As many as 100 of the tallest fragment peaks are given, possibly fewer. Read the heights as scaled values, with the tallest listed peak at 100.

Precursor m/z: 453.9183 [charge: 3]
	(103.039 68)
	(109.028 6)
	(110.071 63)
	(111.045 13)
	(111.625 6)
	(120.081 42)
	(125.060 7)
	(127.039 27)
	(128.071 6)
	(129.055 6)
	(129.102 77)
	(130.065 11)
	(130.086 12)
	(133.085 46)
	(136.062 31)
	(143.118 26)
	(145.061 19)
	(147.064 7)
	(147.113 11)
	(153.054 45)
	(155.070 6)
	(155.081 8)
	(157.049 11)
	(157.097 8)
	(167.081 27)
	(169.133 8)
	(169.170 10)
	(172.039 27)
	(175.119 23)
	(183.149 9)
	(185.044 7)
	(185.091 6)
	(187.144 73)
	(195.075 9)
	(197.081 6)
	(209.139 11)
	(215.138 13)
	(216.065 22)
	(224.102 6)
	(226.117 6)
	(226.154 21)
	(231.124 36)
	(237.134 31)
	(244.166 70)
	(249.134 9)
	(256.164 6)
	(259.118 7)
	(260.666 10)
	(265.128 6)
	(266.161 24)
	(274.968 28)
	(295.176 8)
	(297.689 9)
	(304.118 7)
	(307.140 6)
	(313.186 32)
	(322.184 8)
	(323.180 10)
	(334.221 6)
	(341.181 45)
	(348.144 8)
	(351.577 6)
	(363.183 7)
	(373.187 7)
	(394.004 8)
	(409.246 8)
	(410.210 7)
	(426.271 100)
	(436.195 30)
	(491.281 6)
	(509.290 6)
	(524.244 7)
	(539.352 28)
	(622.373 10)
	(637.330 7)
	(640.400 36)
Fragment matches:
147.113,y1 +K
244.166,y2 +P
524.244,y4 +LS[Phospho]
637.330,y5 +L
266.161,b2 +KH
509.290,b5 +VSG
622.373,b6 +I
129.102,y1-H2O
130.086,y1-NH3
226.154,y2-H2O
313.186,y3-H3PO4
157.097,y3-H3PO4 2+
197.081,y3-H2O 2+
426.271,y4-H3PO4
539.352,y5-H3PO4
640.400,y6-H3PO4
249.134,b2-NH3
491.281,b5-H2O
110.071,immonium H
Leading candidate: KHVSGITLLS[Phospho]PK
Est. probability: 99%
Also possible: -
PTMs: phosphorylation on S10; Intensity explained: 36%; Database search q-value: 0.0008; Protein: Cilia- and flagella-associated protein 97 (CFAP97, Q9P2B7); Location: 209-220; Taxon: Homo sapiens; Measured neutral mass: 1358.733 Da

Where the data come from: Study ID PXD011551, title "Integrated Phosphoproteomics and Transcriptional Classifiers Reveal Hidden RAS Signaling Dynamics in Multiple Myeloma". Species of origin: Homo sapiens. Sample conditions: health: multiple myeloma; strain: MM.1S; extract: phosphopeptide enrichment (Fe3+-IMAC). For digestion, trypsin was used. For these measurements the instrument was Q Exactive Plus and fragmentation was done by HCD.